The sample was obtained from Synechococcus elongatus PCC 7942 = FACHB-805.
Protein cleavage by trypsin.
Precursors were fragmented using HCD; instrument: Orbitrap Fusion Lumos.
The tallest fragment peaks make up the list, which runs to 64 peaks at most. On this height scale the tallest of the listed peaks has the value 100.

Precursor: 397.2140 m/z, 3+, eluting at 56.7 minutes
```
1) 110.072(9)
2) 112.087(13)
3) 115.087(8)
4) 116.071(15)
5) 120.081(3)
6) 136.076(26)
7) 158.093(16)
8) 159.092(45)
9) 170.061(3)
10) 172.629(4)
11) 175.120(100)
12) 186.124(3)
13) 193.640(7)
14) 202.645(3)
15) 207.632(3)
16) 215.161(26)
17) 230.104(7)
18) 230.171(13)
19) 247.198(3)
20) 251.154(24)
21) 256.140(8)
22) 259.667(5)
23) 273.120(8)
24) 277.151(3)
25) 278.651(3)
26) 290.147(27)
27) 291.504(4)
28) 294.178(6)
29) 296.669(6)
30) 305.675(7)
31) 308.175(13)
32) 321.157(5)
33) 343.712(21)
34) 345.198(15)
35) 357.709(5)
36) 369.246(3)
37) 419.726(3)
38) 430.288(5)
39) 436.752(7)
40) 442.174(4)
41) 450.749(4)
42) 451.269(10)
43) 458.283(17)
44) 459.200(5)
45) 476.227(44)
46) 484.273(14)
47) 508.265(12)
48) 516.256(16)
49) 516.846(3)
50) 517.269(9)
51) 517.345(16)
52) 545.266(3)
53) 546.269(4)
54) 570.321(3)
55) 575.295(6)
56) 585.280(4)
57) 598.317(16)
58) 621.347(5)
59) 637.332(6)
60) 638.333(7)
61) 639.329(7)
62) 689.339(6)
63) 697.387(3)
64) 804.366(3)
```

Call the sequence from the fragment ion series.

Charge 3+ and m/z 397.2140 put the neutral mass of the precursor at 1188.620 Da.

Reading from the C-terminal end, the y series starts at water plus a proton (19.018):
y1 175.120: +156.102 = R
y2 290.147: +115.027 = D
y3 476.227: +186.080 = W
y4 575.295: +99.068 = V
y5 689.339: +114.044 = N
y6 804.366: +115.027 = D
MH+ exceeds the last y ion by 385.26, corresponding to R with the terminal +229.16

The matched peptide is (tmt)-RDNVWDR, calculated mass 1188.620 Da.

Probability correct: 99%
Annotated peaks: 175.120 -> y(1), 290.147 -> y(2), 476.227 -> y(3), 575.295 -> y(4), 689.339 -> y(5), 804.366 -> y(6), 193.640 -> b(1)²⁺, 251.154 -> b(2)²⁺, 308.175 -> b(3)²⁺, 357.709 -> b(4)²⁺, 450.749 -> b(5)²⁺, 508.265 -> b(6)²⁺, 158.093 -> y(1)-NH3, 273.120 -> y(2)-NH3, 459.200 -> y(3)-NH3, 230.104 -> y(3)-NH3²⁺, 484.273 -> b(2)-NH3, 598.317 -> b(3)-NH3, 697.387 -> b(4)-NH3, 112.087 -> immonium R-NH3, 159.092 -> immonium W, 230.171 -> cleaved tag